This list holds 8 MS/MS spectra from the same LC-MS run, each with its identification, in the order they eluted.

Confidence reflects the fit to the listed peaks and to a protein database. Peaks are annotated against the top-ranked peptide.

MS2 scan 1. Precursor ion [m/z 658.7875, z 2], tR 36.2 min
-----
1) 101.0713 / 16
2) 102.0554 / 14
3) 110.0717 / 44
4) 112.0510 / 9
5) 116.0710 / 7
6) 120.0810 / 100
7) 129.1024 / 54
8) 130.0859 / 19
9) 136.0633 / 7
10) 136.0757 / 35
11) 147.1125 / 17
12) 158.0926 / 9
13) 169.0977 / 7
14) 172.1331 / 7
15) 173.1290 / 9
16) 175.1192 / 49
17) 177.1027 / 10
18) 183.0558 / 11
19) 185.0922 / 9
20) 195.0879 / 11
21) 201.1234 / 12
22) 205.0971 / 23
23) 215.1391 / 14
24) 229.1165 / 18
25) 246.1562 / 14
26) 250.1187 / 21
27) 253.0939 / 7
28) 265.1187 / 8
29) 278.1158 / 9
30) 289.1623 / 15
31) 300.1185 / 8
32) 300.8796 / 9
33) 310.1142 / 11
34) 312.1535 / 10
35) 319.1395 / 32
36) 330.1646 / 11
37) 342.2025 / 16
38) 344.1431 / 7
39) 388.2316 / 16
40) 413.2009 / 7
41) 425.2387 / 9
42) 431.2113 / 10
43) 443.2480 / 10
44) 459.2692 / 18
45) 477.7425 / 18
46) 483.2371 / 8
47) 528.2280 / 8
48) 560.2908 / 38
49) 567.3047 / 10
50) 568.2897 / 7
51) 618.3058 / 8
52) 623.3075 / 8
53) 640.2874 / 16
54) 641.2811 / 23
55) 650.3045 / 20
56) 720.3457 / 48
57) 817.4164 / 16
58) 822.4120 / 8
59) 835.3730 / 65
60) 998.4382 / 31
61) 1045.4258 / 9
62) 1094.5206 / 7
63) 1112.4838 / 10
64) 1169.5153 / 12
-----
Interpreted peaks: 120.0810 (imm. F); 136.0757 (imm. Y); 158.0926 (y1-NH3); 175.1192 (y1); 177.1027 (a2); 205.0971 (b2); 289.1623 (y2); 319.1395 (b3); 388.2316 (y3); 459.2692 (y4); 835.3730 (y7); 998.4382 (y8); 1112.4838 (y9); 1169.5153 (y10)
Candidate: FGNYNC[+58.0055]TAVNR
Match probability: 90%

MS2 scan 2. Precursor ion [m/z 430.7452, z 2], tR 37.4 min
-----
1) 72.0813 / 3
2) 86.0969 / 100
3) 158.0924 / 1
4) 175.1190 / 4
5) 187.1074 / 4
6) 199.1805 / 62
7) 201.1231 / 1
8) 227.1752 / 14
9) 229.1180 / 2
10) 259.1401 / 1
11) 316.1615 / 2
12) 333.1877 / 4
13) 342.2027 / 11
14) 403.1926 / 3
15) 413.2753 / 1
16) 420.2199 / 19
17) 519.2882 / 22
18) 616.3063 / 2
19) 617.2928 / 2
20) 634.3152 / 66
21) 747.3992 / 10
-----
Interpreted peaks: 72.0813 (imm. V); 86.0969 (imm. L/I); 158.0924 (y1-NH3); 175.1190 (y1); 187.1074 (int. VS); 199.1805 (a2); 201.1231 (int. LN[Deamidated]-CO); 227.1752 (b2); 229.1180 (int. LN[Deamidated]); 259.1401 (y2-NH3); 316.1615 (y3-NH3); 333.1877 (y3); 342.2027 (b3); 403.1926 (y4-NH3); 420.2199 (y4); 519.2882 (y5); 616.3063 (y6-H2O); 617.2928 (y6-NH3); 634.3152 (y6); 747.3992 (y7)
Candidate: LLN[Deamidated]VSGTR
Match probability: 99%
Modified residues: deamidation on N3
Matched intensity: 100%

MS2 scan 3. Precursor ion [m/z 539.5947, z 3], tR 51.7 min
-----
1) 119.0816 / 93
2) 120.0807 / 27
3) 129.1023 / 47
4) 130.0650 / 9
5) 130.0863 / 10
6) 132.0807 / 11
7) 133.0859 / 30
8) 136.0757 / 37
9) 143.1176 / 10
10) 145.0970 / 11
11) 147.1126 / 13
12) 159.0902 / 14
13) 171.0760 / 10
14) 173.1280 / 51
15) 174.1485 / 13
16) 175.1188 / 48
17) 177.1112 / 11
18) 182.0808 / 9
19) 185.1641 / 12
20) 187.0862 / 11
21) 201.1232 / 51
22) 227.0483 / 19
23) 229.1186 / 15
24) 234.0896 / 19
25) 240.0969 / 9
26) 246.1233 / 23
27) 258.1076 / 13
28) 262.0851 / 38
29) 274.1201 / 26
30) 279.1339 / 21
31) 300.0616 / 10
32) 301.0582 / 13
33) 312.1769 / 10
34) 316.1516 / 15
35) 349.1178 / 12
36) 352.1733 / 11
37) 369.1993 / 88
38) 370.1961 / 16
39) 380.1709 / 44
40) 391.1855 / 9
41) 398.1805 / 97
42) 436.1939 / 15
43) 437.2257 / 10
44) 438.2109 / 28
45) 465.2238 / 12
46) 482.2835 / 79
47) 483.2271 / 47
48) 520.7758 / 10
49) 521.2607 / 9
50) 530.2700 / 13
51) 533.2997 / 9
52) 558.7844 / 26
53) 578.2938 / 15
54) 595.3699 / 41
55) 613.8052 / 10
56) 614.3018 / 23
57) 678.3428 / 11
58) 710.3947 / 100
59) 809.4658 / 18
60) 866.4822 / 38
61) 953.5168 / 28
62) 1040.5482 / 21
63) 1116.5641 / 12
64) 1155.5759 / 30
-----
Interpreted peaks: 175.1188 (y1); 312.1769 (y2); 352.1733 (y3-NH3); 369.1993 (y3); 482.2835 (y4); 520.7758 (y10^2); 595.3699 (y5); 710.3947 (y6); 809.4658 (y7); 866.4822 (y8); 953.5168 (y9); 1040.5482 (y10)
Candidate: TC[+58.0055]SLNSSGVDIIGHR
Match probability: 90%

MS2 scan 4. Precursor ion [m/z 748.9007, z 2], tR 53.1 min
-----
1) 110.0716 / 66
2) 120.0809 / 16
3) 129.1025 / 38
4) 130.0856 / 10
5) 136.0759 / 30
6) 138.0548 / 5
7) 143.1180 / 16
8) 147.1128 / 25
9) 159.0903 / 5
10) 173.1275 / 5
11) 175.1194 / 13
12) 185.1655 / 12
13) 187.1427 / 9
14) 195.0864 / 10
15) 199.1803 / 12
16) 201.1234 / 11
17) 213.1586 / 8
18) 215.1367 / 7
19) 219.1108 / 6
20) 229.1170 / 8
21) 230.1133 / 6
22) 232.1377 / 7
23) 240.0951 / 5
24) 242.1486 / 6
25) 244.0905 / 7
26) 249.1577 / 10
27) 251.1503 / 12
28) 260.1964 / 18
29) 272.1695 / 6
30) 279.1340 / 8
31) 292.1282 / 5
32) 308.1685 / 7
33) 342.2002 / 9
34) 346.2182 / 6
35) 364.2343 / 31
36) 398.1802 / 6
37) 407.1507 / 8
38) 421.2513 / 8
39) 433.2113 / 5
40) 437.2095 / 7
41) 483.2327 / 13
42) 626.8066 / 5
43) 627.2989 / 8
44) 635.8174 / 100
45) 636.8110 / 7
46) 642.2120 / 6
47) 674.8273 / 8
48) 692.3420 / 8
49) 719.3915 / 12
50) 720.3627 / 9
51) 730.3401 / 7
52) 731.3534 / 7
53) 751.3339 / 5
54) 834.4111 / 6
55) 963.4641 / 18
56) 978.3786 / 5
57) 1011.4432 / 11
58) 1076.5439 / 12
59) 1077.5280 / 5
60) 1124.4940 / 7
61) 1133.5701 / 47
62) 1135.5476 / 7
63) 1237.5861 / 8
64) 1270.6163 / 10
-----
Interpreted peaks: 110.0716 (imm. H); 129.1025 (y1-H2O); 130.0856 (y1-NH3); 147.1128 (y1); 195.0864 (int. HG); 199.1803 (a2); 230.1133 (int. TQ); 251.1503 (int. LH); 260.1964 (y2); 308.1685 (int. LHG); 346.2182 (b3-H2O); 364.2343 (b3); 421.2513 (b4); 626.8066 (y11-H2O^2); 627.2989 (y11-NH3^2); 635.8174 (y11^2); 719.3915 (y6); 834.4111 (y7); 963.4641 (y8); 1076.5439 (y9); 1133.5701 (y10); 1237.5861 (b11); 1270.6163 (y11)
Candidate: ILHGLEN[Deamidated]TTQELK
Match probability: 95%
Modified residues: deamidation on N7
Matched intensity: 58%

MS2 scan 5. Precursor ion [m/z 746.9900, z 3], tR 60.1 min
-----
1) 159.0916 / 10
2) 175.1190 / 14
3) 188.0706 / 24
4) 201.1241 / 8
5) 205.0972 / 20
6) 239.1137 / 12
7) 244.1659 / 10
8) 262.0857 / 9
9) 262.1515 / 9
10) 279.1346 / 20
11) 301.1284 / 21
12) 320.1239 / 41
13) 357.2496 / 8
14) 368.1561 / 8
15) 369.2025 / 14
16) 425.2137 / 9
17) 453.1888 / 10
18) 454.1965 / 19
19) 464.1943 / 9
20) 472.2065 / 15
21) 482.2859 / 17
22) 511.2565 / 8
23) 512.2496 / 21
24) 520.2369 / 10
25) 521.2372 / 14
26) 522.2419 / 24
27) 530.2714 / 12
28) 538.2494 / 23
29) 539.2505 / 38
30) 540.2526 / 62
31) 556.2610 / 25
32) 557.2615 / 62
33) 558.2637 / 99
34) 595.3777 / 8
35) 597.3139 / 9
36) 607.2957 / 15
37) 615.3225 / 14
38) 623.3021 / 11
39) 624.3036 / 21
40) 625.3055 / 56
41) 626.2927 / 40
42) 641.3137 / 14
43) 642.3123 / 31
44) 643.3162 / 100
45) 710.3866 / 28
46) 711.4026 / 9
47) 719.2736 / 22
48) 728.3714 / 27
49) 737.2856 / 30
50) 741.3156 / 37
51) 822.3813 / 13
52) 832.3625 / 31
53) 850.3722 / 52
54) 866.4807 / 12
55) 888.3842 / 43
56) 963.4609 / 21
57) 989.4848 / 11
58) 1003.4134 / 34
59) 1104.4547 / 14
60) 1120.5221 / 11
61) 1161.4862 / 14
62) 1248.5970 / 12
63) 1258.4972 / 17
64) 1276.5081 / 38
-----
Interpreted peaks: 175.1190 (y1); 262.1515 (y2); 301.1284 (b2); 425.2137 (y3); 464.1943 (b3); 512.2496 (y4); 626.2927 (y5); 719.2736 (b6-H2O); 737.2856 (b6); 741.3156 (y6); 822.3813 (a7); 832.3625 (b7-H2O); 850.3722 (b7); 888.3842 (y7); 963.4609 (b8); 1003.4134 (y8); 1104.4547 (y9); 1161.4862 (y10); 1258.4972 (y11-H2O); 1276.5081 (y11)
Candidate: YHYN[Deamidated]GTLLDGTDFDNSYSR
Match probability: 95%
Modified residues: deamidation on N4
Matched intensity: 33%

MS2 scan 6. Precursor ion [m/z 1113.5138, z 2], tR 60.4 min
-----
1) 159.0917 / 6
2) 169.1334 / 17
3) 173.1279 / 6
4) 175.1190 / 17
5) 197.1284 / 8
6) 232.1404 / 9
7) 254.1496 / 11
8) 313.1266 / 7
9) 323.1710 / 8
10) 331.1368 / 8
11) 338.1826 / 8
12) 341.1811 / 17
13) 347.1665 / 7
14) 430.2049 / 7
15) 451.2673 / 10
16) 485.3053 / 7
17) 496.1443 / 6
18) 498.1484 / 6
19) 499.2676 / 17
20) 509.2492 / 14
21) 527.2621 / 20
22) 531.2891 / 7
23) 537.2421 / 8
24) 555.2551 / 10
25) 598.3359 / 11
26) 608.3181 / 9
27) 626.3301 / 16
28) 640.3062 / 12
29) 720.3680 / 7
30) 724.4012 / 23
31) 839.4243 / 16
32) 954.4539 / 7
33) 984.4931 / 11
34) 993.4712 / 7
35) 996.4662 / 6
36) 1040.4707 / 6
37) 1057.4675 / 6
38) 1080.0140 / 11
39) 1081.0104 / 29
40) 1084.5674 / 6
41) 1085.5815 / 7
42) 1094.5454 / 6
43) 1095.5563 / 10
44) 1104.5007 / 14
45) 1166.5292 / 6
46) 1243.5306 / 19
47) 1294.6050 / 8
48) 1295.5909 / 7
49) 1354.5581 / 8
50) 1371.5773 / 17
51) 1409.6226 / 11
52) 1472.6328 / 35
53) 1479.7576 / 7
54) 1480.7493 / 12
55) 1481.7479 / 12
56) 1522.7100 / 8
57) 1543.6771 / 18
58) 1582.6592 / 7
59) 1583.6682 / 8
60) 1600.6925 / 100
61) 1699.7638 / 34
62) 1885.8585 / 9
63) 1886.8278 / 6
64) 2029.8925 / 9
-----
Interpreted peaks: 159.0917 (imm. W); 169.1334 (a2); 175.1190 (y1); 197.1284 (b2); 254.1496 (b3); 323.1710 (b4-H2O); 338.1826 (y2); 341.1811 (b4); 451.2673 (y3); 499.2676 (a5); 509.2492 (b5-H2O); 527.2621 (b5); 598.3359 (a6); 608.3181 (b6-H2O); 626.3301 (b6); 724.4012 (y6); 839.4243 (y7); 1104.5007 (parent-H2O^2); 1243.5306 (y10); 1354.5581 (y11-NH3); 1371.5773 (y11); 1472.6328 (y12); 1543.6771 (y13); 1583.6682 (y14-NH3); 1600.6925 (y14); 1699.7638 (y15); 1885.8585 (y16); 2029.8925 (y18)
Candidate: PVGSWVGATQEC[+58.0055]NDSSVLYR
Match probability: 90%

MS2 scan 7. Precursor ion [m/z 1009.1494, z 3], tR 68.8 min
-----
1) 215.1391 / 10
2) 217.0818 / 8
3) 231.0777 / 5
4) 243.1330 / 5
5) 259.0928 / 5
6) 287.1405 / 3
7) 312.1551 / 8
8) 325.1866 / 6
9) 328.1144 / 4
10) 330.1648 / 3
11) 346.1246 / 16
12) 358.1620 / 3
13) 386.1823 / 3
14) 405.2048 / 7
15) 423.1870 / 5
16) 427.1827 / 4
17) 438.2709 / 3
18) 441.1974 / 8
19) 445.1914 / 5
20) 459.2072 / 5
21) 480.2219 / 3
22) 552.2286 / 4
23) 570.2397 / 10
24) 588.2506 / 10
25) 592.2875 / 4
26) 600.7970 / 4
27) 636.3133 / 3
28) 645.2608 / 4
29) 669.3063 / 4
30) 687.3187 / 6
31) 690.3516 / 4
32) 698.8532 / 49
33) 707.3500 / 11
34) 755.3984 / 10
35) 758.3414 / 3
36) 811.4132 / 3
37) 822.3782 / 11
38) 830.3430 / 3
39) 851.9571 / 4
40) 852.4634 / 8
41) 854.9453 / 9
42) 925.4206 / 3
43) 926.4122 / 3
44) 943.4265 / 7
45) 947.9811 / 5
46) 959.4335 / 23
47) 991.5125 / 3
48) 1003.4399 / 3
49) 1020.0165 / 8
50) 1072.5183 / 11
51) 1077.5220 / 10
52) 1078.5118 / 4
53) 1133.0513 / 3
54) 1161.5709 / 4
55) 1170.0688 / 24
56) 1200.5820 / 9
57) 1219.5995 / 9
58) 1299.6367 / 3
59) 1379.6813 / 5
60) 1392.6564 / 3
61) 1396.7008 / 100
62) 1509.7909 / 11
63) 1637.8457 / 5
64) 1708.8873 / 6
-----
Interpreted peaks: 215.1391 (a2); 217.0818 (int. SE); 243.1330 (b2); 259.0928 (int. EE); 312.1551 (b3-H2O); 325.1866 (int. PVQ); 328.1144 (int. SEE-H2O); 330.1648 (b3); 346.1246 (int. SEE); 358.1620 (int. EEV); 386.1823 (int. WAQ); 438.2709 (int. QIPV); 441.1974 (b4-H2O); 445.1914 (int. SEEV); 459.2072 (b4); 480.2219 (y8^2); 570.2397 (b5-H2O); 588.2506 (b5); 592.2875 (y10-NH3^2); 600.7970 (y10^2); 669.3063 (b6-H2O); 687.3187 (b6); 690.3516 (y12-NH3^2); 698.8532 (y12^2); 755.3984 (y13^2); 822.3782 (y7); 854.9453 (y15^2); 947.9811 (y16^2); 959.4335 (y8); 991.5125 (y17^2); 1020.0165 (y18^2); 1072.5183 (y9); 1077.5220 (y19^2); 1133.0513 (y20-NH3^2); 1161.5709 (y21-NH3^2); 1170.0688 (y21^2); 1200.5820 (y10); 1219.5995 (y22^2); 1299.6367 (y11); 1379.6813 (y12-NH3); 1396.7008 (y12); 1509.7909 (y13); 1637.8457 (y14); 1708.8873 (y15)
Candidate: ELSEEVGQN[+0.9840]GSWAQIPVQIHNATC[+58.0055]TVR
Match probability: 90%

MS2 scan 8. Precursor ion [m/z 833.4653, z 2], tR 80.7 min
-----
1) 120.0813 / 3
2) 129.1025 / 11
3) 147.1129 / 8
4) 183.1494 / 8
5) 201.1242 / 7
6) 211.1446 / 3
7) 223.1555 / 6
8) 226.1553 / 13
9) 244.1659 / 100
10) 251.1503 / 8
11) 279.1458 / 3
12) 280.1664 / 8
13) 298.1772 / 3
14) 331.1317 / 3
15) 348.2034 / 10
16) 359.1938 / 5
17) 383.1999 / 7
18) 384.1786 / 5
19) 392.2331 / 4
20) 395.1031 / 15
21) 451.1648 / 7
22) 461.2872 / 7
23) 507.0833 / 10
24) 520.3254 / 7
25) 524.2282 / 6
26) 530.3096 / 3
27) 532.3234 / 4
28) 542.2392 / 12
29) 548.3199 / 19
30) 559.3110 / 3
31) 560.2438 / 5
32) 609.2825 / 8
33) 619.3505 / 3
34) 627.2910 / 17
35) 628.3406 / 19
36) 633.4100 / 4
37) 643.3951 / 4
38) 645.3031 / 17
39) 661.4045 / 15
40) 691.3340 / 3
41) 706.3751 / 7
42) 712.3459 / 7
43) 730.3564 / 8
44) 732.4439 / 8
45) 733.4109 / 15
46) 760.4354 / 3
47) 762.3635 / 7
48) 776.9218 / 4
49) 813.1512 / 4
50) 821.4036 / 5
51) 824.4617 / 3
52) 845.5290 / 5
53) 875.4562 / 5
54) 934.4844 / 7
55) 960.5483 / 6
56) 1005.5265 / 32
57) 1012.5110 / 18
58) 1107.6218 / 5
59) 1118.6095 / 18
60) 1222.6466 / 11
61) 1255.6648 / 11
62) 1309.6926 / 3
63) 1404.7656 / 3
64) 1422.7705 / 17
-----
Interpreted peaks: 120.0813 (imm. F); 129.1025 (y1-H2O); 147.1129 (y1); 183.1494 (int. PI-CO); 201.1242 (b2); 211.1446 (int. PI); 223.1555 (int. IH-CO); 226.1553 (y2-H2O); 244.1659 (y2); 251.1503 (int. IH); 280.1664 (b3-H2O); 298.1772 (b3); 348.2034 (int. PIH); 359.1938 (y3); 461.2872 (int. PIHI); 520.3254 (a5); 530.3096 (b5-H2O); 532.3234 (int. PIHIA); 548.3199 (b5); 559.3110 (y5); 628.3406 (y11^2); 633.4100 (a6); 643.3951 (b6-H2O); 661.4045 (b6); 706.3751 (y6); 732.4439 (b7); 733.4109 (y13^2); 776.9218 (y14^2); 821.4036 (y7); 824.4617 (parent-H2O^2); 845.5290 (b8); 934.4844 (y8); 960.5483 (b9); 1005.5265 (y9); 1107.6218 (b10); 1118.6095 (y10); 1255.6648 (y11); 1404.7656 (b13-H2O); 1422.7705 (b13)
Candidate: LSPIHIALN[Deamidated]FSLDPK
Match probability: 99%
Modified residues: deamidation on N9
Matched intensity: 69%

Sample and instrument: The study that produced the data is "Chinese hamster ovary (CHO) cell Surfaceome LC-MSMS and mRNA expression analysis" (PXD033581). This one is from Cricetulus griseus. Sample details: strain: CHO cells; material: cells; extract: cell surface capture N-glycopeptides (biotin hydrazide, streptavidin, PNGaseF release). Enzymatic digestion was performed using trypsin. Instrument of acquisition: Q Exactive HF-X.